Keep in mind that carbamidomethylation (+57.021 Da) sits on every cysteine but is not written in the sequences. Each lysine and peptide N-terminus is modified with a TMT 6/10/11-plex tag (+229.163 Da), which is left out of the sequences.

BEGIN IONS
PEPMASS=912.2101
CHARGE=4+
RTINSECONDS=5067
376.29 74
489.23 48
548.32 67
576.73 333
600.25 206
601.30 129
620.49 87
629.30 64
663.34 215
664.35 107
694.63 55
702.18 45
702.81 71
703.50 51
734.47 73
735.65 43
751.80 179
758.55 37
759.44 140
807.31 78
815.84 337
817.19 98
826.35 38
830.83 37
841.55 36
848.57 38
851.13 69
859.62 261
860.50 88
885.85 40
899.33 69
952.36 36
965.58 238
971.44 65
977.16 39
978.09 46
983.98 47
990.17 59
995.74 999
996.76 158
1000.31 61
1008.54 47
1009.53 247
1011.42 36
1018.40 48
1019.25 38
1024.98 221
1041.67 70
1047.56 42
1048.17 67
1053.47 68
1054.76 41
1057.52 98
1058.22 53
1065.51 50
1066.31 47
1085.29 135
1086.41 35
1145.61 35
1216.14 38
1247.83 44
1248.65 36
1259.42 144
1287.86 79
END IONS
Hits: not identified

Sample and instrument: Derived from Homo sapiens. Experimental condition: material: cells (streptavidin-enriched proximity-labeled proteins); genotype: doxycycline-inducible AT1R-APEX overexpression; extract: biotin-streptavidin enrichment; method: TMT multiplexed labeling, Orbitrap. The peptides result from digestion with trypsin. Dissociation method: CID. MS2 resolution: low (0.5 m/z tolerance).